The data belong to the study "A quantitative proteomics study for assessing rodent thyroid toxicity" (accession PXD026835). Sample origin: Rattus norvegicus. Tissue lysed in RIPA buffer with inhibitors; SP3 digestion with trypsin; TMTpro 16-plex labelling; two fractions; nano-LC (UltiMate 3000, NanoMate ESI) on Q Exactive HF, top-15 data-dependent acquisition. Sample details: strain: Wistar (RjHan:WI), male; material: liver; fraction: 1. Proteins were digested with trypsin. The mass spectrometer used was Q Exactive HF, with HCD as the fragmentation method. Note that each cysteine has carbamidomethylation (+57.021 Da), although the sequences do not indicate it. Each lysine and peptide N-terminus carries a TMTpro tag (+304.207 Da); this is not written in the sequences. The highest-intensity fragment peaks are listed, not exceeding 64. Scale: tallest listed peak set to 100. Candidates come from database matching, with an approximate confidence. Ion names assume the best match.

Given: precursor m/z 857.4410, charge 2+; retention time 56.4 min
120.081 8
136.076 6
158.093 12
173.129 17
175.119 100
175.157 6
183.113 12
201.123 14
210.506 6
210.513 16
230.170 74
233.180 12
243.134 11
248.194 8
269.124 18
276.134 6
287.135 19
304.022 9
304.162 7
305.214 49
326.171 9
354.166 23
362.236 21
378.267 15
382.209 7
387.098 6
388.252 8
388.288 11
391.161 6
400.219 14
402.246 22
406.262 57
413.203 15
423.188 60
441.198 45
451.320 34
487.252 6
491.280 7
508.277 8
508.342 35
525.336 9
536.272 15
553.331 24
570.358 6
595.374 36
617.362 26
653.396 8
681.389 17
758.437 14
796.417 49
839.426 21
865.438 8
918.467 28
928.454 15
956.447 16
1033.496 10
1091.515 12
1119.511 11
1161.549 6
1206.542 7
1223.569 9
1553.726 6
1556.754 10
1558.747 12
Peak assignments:
451.320  y1+ +K
508.342  y2+ +G
595.374  y3+ +S
758.437  y4+ +Y
918.467  y5+ +C
1033.496  y6+ +D
1161.549  y7+ +Q
406.262  b1+ +T
553.331  b2+ +F
681.389  b3+ +Q
796.417  b4+ +D
956.447  b5+ +C
1119.511  b6+ +Y
1206.542  b7+ +S
378.267  a1+
525.336  a2+
653.396  a3+
928.454  a5+
1091.515  a6+
391.161  FQD internal
120.081  Imm-F
136.076  Imm-Y
305.214  whole tag
Shortlist:
#1 TFQDCYSGK: 99%
Mods: only the fixed ones
Molecular formula: C63[13C]14H118N14[15N]4O23S
Theoretical neutral mass: 1712.8689 Da
Precursor error: -0.8 ppm
Share of listed intensity explained: 40%
Bond coverage: 8 of 8
Protein: Enoyl-CoA hydratase, mitochondrial (Echs1, P14604)
Protein positions: 107-115